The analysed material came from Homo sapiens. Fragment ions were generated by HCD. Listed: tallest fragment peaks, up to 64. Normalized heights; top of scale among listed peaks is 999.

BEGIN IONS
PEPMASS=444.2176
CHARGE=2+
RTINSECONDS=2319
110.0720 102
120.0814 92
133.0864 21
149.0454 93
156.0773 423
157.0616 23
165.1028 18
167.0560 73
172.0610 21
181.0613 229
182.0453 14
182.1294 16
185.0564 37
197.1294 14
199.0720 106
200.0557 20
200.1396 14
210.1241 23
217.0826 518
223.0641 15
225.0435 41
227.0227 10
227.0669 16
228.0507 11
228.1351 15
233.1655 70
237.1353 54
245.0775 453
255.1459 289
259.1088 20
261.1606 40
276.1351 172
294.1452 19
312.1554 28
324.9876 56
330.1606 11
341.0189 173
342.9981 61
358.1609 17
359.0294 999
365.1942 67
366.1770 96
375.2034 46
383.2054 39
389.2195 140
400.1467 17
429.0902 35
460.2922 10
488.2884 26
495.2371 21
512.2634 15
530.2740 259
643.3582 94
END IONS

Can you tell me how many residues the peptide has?
Its length is 7 residues.

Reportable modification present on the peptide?
The answer is no.

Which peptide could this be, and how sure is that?
  DEIFQVH	99%

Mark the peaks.
110.07	Imm-H
120.08	Imm-F
156.08	y1
200.14	internal QV-CO
217.08	a2
227.07	b2-H2O
228.14	internal QV
233.17	internal IF-CO
237.14	y2-H2O
245.08	b2
255.15	y2
261.16	internal IF
276.14	internal FQ
358.16	b3
365.19	y3-H2O
366.18	y3-NH3
375.20	internal FQV
383.21	y3
389.22	internal IFQ
488.29	internal IFQV
512.26	y4-H2O
530.27	y4
643.36	y5

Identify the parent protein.
Histone-binding protein RBBP7 (RBBP7, Q16576), residues 317 to 323.